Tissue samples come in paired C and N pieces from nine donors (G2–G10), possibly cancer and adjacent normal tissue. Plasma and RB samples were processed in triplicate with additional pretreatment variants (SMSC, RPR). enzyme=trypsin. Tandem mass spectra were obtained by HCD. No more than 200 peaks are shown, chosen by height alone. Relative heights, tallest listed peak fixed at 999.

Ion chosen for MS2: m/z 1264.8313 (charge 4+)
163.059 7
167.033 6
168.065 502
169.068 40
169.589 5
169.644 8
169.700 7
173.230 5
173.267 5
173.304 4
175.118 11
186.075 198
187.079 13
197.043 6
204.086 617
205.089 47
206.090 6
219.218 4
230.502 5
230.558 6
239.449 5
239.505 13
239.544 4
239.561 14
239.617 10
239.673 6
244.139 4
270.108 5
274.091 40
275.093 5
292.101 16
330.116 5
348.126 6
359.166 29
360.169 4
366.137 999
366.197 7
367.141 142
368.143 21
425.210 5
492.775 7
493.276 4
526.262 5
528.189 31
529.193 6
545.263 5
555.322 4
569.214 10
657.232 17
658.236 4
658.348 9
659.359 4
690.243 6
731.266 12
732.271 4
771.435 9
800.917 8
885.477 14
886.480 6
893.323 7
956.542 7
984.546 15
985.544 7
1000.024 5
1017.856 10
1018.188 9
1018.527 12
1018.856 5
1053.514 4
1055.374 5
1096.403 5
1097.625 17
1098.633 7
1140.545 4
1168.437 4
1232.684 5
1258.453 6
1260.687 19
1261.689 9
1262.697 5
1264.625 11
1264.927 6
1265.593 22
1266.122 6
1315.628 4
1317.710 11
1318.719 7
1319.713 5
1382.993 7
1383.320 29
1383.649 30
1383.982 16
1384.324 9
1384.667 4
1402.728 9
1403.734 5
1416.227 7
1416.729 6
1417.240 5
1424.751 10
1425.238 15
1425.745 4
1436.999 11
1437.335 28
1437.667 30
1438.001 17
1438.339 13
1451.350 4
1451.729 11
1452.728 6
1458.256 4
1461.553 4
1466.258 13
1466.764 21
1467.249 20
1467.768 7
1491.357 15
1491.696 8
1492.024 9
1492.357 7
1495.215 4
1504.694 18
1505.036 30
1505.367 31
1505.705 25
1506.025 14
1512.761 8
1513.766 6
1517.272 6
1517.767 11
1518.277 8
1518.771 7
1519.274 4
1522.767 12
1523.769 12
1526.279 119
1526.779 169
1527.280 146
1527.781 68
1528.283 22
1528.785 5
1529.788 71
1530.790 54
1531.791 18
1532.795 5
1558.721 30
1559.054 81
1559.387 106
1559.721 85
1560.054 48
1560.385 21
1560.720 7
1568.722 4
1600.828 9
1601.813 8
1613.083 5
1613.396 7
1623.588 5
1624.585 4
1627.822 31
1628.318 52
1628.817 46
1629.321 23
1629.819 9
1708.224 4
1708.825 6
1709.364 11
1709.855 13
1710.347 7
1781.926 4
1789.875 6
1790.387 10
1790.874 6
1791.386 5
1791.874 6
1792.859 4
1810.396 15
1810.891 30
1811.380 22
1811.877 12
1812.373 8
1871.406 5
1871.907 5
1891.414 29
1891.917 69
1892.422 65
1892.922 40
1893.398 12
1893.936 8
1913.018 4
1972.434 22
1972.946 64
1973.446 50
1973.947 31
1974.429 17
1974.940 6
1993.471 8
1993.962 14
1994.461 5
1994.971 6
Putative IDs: {"RSDSVILNVLYGPDAPTISPLNTSYR plus an N-glycan near 2206 Da; its composition is open, taking the precursor as the M+2 isotope peak": 0.90}
Measured neutral mass: 5055.296 Da
Identified fragments: {"366.137": "HexHexNAc oxonium", "204.086": "HexNAc oxonium", "168.065": "HexNAc-2H2O oxonium", "186.075": "HexNAc-H2O oxonium", "1526.779": "Y1^2+ 13C", "1527.280": "Y1^2+ 13C2", "367.141": "HexHexNAc oxonium 13C", "1526.279": "Y1^2+", "1529.788": "b14", "1527.781": "Y1^2+ 13C3", "1530.790": "b14 13C", "1628.318": "Y2^2+ 13C", "205.089": "HexNAc oxonium 13C", "1628.817": "Y2^2+ 13C2", "274.091": "NeuAc-H2O oxonium", "169.068": "HexNAc-2H2O oxonium 13C", "528.189": "Hex2HexNAc oxonium", "1627.822": "Y2^2+", "359.166": "b3", "1629.321": "Y2^2+ 13C3", "368.143": "HexHexNAc oxonium 13C2", "1260.687": "b11", "1531.791": "b14 13C2", "1097.625": "b10", "657.232": "HexHexNAcNeuAc oxonium", "292.101": "NeuAc oxonium", "984.546": "b9", "885.477": "b8", "187.079": "HexNAc-H2O oxonium 13C", "1018.527": "Y1^3+ 13C2", "175.118": "y1", "1317.710": "b12", "1017.856": "Y1^3+", "1261.689": "b11 13C", "1018.188": "Y1^3+ 13C", "1098.633": "b10 13C", "985.544": "b9 13C", "1318.719": "b12 13C", "956.542": "a9", "886.480": "b8 13C", "529.193": "Hex2HexNAc oxonium 13C", "1319.713": "b12 13C2", "1532.795": "b14 13C3", "1018.856": "Y1^3+ 13C3", "275.093": "NeuAc-H2O oxonium 13C", "1262.697": "b11 13C2", "270.108": "int(GPD)", "658.236": "HexHexNAcNeuAc oxonium 13C", "360.169": "b3 13C"}